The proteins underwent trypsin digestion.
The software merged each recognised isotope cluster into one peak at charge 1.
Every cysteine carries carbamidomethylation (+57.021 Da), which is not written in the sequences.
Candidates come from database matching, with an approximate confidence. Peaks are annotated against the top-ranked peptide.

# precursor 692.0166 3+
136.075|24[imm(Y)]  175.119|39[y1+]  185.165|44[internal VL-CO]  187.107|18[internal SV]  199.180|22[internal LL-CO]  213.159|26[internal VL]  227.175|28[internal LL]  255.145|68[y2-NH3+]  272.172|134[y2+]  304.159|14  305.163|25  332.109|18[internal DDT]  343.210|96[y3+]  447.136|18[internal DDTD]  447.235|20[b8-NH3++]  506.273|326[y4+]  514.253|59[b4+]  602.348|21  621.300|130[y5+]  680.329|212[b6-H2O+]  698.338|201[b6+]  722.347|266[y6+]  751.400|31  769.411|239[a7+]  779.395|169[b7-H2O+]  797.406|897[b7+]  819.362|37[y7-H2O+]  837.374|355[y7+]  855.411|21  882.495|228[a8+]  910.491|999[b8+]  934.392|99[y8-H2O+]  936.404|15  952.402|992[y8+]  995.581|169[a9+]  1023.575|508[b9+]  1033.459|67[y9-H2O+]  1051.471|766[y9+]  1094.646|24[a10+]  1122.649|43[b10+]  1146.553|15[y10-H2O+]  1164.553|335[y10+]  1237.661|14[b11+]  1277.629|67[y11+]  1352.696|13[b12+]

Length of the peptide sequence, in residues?
18 residues in total.

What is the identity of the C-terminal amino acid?
Arginine (R)

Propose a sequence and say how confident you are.
#1 RNWGPSVLLVDDTDYAPR (99%)

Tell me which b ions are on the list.
b4, b6, b7, b8, b9, b10, b11 and b12.

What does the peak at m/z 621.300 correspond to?
The peak at m/z 621.300 is assigned to y5+, which represents the last 5 residues (DYAPR), charge 1+.

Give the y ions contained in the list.
y1, y2, y3, y4, y5, y6, y7, y8, y9, y10 and y11.

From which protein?
Large ribosomal subunit protein uL4m (LOC113497612, A0A7E5VXE2, Trichoplusia ni), residues 203 to 220.